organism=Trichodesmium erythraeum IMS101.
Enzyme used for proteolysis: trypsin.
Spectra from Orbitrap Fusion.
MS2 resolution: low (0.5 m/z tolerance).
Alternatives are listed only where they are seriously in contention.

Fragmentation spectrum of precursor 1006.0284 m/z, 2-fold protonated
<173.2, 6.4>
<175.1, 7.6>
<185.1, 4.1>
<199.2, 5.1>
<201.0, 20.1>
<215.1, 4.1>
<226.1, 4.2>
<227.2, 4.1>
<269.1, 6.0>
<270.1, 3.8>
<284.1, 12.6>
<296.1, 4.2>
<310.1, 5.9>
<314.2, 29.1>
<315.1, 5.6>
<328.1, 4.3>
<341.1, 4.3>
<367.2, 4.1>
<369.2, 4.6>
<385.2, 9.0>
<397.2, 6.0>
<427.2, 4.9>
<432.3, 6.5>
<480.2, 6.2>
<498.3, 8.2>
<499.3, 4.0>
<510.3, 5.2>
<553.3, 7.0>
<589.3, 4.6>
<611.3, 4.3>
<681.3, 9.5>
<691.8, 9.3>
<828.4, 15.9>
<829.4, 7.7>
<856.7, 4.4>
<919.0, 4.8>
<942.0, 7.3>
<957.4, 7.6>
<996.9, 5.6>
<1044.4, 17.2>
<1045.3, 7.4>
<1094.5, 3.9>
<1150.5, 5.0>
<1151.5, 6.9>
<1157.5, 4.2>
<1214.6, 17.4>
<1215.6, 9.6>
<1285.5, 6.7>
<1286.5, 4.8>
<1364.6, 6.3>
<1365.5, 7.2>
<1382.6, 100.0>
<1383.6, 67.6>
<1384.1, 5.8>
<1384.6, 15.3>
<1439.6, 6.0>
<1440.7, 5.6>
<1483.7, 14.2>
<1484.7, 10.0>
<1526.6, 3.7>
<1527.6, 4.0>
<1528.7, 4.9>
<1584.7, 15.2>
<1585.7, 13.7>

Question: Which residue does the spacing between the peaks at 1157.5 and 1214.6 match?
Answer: The step is 57.1; glycine (G) has residue mass 57.0 and matches it.

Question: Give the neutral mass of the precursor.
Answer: First m/z − 1.00728, then × 2: 2010.042 Da.

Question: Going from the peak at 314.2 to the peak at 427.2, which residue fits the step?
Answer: Between the peaks lies a gap of 113.0, matching leucine or isoleucine (L/I), for which the residue mass is 113.1.

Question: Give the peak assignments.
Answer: y1+ +R 175.1 | y4+ +NYT 553.3 | y6+ +GA 681.3 | y7+ +F 828.4 | y8+ +E 957.4 | y9+ +S 1044.4 | y10+ +L 1157.5 | y11+ +G 1214.6 | y12+ +A 1285.5 | y13+ +P 1382.6 | y13++ 691.8 | y14+ +T 1483.7 | y15+ +T 1584.7 | b2+ +SL 201.0 | b3+ +I 314.2 | b4+ +L 427.2 | y13-H2O+ 1364.6 | y13-NH3+ 1365.5 | b3-H2O+ 296.1 | b5-H2O+ 510.3 | b6-H2O+ 611.3 | a2+ 173.2 | precursor-H2O++ 996.9 | y7+ isotope 829.4 | y9+ isotope 1045.3 | y11+ isotope 1215.6 | y12+ isotope 1286.5 | y13+ isotope 1383.6 | y14+ isotope 1484.7 | y15+ isotope 1585.7

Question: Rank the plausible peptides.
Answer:
- SLILTTPAGLSEFGANYTR [99%]

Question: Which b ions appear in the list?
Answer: b2, b3 and b4.

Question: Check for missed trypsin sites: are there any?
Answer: No.

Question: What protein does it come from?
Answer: Alpha/beta hydrolase fold (Tery_3663, Q10YE9), residues 133 to 151.